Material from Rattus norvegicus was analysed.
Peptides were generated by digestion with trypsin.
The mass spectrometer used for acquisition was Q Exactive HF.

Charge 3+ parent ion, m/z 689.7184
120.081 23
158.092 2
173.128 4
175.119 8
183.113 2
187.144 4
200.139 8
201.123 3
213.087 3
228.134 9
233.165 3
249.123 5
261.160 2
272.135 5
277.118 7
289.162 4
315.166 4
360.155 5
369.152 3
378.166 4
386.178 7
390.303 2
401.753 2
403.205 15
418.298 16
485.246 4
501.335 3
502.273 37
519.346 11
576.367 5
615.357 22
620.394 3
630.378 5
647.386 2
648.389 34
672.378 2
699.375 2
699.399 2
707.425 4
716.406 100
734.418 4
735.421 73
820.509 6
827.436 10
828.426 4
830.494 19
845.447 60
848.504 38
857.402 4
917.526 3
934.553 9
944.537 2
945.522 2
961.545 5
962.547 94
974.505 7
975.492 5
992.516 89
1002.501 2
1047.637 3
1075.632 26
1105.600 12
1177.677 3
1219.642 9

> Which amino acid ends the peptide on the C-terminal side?
Arginine, R.

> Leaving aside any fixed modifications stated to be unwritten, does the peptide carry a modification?
Yes. Present: a TMTpro tag on the N-terminus.

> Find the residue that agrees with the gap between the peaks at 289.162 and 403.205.
The spacing comes out at 114.043. That corresponds to asparagine (N), residue mass 114.043.

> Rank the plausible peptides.
(tmtpro)-LTESLNIFETIVNNR
Probability: 99%

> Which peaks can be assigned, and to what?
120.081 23 Imm-F
158.092 2 y1-NH3
173.128 4 internal-SL-CO
175.119 8 y1
183.113 2 internal-SL-H2O
187.144 4 ?
200.139 8 internal-LN-CO
201.123 3 internal-SL
213.087 3 ?
228.134 9 internal-LN
233.165 3 internal-IF-CO
249.123 5 internal-FE-CO
261.160 2 internal-IF
272.135 5 y2-NH3
277.118 7 internal-FE
289.162 4 y2
315.166 4 internal-SLN
360.155 5 internal-FET-H2O
369.152 3 ?
378.166 4 internal-FET
386.178 7 y3-NH3
390.303 2 a1
401.753 2 ?
403.205 15 y3
418.298 16 b1
485.246 4 y4-NH3
501.335 3 b2-H2O
502.273 37 y4
519.346 11 b2
576.367 5 ?
615.357 22 y5
620.394 3 a3
630.378 5 b3-H2O
647.386 2 ?
648.389 34 b3
672.378 2 ?
699.375 2 y6-NH3
699.399 2 ?
707.425 4 a4
716.406 100 y6
734.418 4 ?
735.421 73 b4
820.509 6 a5
827.436 10 y7-H2O
828.426 4 y7-NH3
830.494 19 b5-H2O
845.447 60 y7
848.504 38 b5
857.402 4 ?
917.526 3 ?
934.553 9 a6
944.537 2 b6-H2O
945.522 2 b6-NH3
961.545 5 ?
962.547 94 b6
974.505 7 y8-H2O
975.492 5 y8-NH3
992.516 89 y8
1002.501 2 ?
1047.637 3 a7
1075.632 26 b7
1105.600 12 y9
1177.677 3 ?
1219.642 9 y10

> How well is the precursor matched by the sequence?
The theoretical m/z is 689.7184, which gives an error of +0.1 ppm.

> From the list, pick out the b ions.
b1, b2, b3, b4, b5, b6 and b7.

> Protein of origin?
Guanine nucleotide-binding protein subunit alpha-13 (Gna13, Q6Q7Y5), residues 265 to 279.

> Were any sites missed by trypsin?
Zero.